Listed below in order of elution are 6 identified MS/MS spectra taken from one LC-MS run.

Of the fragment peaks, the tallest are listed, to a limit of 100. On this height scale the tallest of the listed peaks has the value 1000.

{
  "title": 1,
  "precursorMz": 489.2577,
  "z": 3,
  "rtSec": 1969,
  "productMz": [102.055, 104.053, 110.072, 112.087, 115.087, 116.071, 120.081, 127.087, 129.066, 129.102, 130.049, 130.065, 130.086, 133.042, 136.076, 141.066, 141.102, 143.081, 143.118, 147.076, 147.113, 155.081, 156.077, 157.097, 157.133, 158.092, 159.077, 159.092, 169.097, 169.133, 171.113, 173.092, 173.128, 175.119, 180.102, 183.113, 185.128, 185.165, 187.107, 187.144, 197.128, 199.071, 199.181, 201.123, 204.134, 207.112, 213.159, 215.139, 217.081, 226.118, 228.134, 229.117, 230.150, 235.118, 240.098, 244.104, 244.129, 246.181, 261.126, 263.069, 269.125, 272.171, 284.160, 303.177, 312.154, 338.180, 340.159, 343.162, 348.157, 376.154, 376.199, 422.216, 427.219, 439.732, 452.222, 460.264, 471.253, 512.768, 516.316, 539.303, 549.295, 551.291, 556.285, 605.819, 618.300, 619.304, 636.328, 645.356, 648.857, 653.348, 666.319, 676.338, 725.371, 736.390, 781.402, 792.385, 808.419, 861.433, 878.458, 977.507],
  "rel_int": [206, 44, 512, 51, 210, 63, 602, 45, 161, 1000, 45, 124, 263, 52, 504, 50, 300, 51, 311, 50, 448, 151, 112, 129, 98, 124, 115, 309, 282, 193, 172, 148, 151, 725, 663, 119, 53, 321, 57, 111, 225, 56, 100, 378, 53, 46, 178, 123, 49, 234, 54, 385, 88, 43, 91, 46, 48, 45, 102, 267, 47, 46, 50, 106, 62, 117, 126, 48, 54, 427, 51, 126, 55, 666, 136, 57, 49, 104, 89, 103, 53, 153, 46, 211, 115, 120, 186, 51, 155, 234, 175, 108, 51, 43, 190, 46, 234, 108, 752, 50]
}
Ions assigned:
104.053: imm(M)
110.072: imm(H)
112.087: imm(R-NH3)
158.092: y1-NH3
175.119: y1
197.128: b2-CH4SO
261.126: b2
303.177: y2
312.154: b3-CH4SO
340.159: int PQN
348.157: a3
376.154: b3
439.732: y7(2+)
539.303: y4
636.328: y5-NH3
653.348: y5
781.402: y6
861.433: y7-NH3
878.458: y7
Proposed peptide: IM(+15.99)DLVPQNVHQR
Confidence: very strong
Precursor mass error: +0.4 ppm
Source protein: fructose-bisphosphatase (PANT1444_LOCUS8396, A0A7S0HLS7)
Order not shown by the fragments: I1-M2, L4-V5, V9-H10

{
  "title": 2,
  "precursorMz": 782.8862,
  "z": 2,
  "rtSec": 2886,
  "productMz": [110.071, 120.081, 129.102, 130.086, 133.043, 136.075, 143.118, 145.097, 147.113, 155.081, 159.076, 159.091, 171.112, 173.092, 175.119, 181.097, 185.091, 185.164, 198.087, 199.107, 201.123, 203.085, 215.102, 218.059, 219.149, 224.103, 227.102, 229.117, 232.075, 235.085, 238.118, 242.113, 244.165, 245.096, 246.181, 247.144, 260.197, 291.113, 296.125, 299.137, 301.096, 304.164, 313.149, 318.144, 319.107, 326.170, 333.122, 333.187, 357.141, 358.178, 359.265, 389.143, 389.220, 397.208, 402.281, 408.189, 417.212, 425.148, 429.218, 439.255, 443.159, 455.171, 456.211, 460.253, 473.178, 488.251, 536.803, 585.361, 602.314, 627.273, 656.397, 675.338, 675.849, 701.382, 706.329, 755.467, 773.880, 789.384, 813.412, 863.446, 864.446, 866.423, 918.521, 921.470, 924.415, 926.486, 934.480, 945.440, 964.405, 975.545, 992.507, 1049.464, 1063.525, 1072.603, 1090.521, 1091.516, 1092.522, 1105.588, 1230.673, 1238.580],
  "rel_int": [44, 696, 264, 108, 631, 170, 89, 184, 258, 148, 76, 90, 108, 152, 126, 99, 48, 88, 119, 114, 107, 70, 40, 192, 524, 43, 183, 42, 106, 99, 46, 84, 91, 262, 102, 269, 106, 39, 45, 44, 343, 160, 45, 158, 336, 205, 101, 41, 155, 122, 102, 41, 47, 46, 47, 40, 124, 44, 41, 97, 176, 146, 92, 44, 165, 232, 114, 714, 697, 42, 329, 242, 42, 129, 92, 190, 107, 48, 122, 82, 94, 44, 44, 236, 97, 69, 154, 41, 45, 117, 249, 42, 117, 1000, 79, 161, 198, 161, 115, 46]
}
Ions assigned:
129.102: y1-H2O
130.086: y1-NH3
147.113: y1
203.085: b2
260.197: y2
389.143: b4
602.314: y6-H2O
701.382: y7-H2O
773.880: prec-H2O(2+)
863.446: y9
934.480: y10
945.440: b10
1063.525: y11
Proposed peptide: MAADLEAGSVDSSALK
Confidence: strong
Precursor mass error: +8.2 ppm
Source protein: ATP synthase subunit d, mitochondrial (PANT1444_LOCUS17895, A0A7S0HXQ8)
Order not shown by the fragments: M1-A2, A3-D4, G8-V10, D11-A14

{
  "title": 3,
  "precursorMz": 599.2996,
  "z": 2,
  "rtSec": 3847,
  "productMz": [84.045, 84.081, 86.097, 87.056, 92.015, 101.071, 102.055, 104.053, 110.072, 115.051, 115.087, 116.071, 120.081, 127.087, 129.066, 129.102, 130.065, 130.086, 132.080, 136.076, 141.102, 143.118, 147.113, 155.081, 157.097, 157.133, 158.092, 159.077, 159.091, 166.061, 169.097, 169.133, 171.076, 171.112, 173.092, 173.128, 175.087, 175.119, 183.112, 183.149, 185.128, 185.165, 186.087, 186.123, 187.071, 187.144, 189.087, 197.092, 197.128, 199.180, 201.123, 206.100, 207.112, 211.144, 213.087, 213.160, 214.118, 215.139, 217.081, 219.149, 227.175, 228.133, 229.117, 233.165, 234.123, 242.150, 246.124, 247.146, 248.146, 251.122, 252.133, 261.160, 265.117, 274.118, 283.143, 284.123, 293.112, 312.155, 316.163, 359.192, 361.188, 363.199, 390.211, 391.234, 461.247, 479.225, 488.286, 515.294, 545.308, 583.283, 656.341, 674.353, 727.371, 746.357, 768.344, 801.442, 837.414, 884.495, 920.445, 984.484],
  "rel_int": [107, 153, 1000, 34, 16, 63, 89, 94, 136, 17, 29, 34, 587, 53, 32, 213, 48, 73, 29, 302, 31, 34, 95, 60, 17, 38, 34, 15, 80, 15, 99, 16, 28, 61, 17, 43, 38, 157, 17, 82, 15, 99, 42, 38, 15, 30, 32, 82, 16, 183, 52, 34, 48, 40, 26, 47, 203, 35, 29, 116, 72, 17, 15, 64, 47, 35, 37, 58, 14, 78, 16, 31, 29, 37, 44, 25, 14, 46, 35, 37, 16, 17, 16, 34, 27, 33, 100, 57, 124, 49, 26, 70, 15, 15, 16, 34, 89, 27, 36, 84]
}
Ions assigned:
84.045: imm(E-H2O)
86.097: imm(L/I)
87.056: a2
102.055: imm(E)
115.051: b2
120.081: imm(F)
136.076: imm(Y)
158.092: y1-NH3
175.119: y1
234.123: a3
361.188: y3
545.308: b6
656.341: b7-H2O
674.353: b7
837.414: b8
Proposed peptide: GGFLGIEYEGR
Confidence: strong
Precursor mass error: +1.7 ppm
Source protein: PX domain-containing protein (PANT1444_LOCUS15567, A0A7S0HSS2)
Order not shown by the fragments: F3-I6, E9-G10

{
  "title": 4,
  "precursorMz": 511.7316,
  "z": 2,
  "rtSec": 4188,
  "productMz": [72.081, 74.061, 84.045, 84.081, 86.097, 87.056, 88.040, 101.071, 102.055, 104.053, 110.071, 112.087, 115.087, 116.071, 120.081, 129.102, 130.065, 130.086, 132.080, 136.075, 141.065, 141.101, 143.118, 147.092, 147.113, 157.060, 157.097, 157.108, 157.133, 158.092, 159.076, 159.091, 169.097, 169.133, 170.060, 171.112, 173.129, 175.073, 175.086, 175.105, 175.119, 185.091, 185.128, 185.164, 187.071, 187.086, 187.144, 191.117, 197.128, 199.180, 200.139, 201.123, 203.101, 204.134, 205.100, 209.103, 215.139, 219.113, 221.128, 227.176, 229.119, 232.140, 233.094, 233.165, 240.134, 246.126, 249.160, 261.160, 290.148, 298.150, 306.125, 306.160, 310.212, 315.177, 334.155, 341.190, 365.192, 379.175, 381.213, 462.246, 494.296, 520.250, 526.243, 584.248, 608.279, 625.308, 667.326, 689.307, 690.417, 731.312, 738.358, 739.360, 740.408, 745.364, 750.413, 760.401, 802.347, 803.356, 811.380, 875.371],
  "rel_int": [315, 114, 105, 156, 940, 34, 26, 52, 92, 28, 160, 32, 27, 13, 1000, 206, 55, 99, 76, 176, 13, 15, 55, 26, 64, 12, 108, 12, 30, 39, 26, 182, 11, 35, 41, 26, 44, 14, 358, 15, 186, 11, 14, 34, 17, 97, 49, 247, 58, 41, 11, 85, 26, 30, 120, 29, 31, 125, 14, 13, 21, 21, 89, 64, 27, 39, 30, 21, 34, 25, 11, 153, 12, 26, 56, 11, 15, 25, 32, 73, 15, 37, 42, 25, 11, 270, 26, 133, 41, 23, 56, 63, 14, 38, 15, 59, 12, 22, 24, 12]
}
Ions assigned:
104.053: imm(M)
112.087: imm(R-NH3)
120.081: imm(F)
136.075: imm(Y)
157.108: y1-H2O
158.092: y1-NH3
159.091: imm(W)
175.119: y1
232.140: y2
306.160: a2
315.177: y3-CH4SO
334.155: b2
379.175: y3
462.246: y4-CH4SO
526.243: y4
625.308: y5-CH4SO
689.307: y5
Proposed peptide: FWYFM(+15.99)GR
Confidence: very strong
Precursor mass error: +0.6 ppm
Source protein: Large ribosomal subunit protein eL20 domain-containing protein (PANT1444_LOCUS13721, A0A7S0HMV8)
Order not shown by the fragments: F1-W2

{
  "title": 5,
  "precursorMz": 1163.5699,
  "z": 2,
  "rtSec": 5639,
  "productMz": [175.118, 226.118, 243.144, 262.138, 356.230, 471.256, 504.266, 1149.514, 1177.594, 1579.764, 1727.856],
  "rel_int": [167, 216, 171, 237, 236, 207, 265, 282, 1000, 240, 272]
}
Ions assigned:
226.118: b2-NH3
243.144: b2
262.138: y2
356.230: b3
471.256: b4
504.266: y4
1149.514: b9
1177.594: y10
1579.764: y13
Proposed peptide: NKIDEFC(+57.02)LEPTTFQVLEDK
Confidence: strong
Precursor mass error: +2.3 ppm
Source protein: Uncharacterized protein (PANT1444_LOCUS10839, A0A7S0EMT2)
Order not shown by the fragments: N1-K2, E5-F6, C7-E9, P10-V15, L16-E17, D18-K19

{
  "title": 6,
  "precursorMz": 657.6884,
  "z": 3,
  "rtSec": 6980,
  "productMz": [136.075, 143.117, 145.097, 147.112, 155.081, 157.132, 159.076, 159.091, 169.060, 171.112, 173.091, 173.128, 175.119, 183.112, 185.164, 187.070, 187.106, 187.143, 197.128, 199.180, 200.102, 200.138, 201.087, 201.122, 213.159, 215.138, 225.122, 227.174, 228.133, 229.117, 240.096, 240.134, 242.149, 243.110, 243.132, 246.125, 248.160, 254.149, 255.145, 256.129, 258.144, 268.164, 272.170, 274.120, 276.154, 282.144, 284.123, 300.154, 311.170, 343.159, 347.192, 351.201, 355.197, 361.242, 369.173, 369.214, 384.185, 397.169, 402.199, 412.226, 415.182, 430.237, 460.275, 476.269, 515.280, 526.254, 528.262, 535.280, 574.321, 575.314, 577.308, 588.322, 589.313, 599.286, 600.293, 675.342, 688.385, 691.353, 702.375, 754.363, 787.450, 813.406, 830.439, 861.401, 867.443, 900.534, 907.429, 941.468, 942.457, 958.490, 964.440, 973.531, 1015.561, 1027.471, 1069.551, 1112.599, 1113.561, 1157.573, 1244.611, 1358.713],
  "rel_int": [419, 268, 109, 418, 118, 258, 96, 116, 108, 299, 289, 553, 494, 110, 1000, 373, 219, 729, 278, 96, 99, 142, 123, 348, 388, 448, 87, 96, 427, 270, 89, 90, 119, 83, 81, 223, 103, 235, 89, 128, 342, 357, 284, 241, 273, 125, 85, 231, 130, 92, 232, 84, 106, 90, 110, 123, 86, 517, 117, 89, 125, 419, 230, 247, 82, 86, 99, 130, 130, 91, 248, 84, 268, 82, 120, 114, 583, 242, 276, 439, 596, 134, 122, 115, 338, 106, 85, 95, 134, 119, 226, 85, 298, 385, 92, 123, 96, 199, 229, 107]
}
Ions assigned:
147.112: y1
185.164: a2
213.159: b2
258.144: y2-H2O
276.154: y2
347.192: y3
369.214: b4-H2O
402.199: int SSVQ
460.275: y4
574.321: y5
702.375: y6
813.406: y7-NH3
830.439: y7
941.468: y8-NH3
958.490: y8
1244.611: y11
Proposed peptide: VISSVQLSAQQQQNLAEK
Confidence: very strong
Precursor mass error: +0.1 ppm
Source protein: ATP synthase CF1 delta subunit (atpD, G9FIC3)
Order not shown by the fragments: V1-I2, S3-L7, S8-Q10

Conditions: Sample: Phaeocystis antarctica. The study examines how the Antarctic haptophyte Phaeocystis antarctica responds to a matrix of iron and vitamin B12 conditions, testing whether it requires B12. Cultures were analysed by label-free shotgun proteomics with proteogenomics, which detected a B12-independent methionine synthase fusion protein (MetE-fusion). The protease used was trypsin. Data acquired on Q Exactive.